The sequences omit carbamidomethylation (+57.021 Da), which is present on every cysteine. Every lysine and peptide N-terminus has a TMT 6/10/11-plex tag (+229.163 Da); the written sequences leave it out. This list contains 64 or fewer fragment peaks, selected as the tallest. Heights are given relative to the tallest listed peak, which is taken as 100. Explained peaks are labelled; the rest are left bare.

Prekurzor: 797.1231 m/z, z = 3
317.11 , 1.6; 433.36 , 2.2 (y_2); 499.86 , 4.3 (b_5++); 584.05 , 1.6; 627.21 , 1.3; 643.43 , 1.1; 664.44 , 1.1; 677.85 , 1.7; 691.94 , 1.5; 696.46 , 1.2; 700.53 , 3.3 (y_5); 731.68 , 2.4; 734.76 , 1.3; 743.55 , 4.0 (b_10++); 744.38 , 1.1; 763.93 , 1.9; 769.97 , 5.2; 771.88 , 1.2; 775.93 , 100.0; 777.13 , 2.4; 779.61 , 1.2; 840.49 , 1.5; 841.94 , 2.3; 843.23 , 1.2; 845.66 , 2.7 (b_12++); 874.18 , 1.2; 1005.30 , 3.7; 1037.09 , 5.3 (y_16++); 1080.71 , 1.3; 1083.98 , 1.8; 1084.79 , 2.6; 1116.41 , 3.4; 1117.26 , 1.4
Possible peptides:
1. SPQVKPASTMGM[+15.9949]GPLGK	0.95
Molecular formula: C96[13C]12H184N23[15N]3O29S2; Precursor error: -0.1 ppm; Share of listed intensity explained: 13%; Backbone bonds with an ion: 5 of 16; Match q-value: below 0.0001; Protein match: Treacle protein (TCOF1, Q13428); Species: Homo sapiens

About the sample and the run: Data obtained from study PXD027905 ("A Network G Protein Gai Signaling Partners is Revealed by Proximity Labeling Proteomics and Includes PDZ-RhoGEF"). Species sampled: Homo sapiens. The proteins underwent trypsin digestion. Recorded with CID fragmentation (instrument: Orbitrap Fusion). Fragment m/z values are accurate only to about 0.5.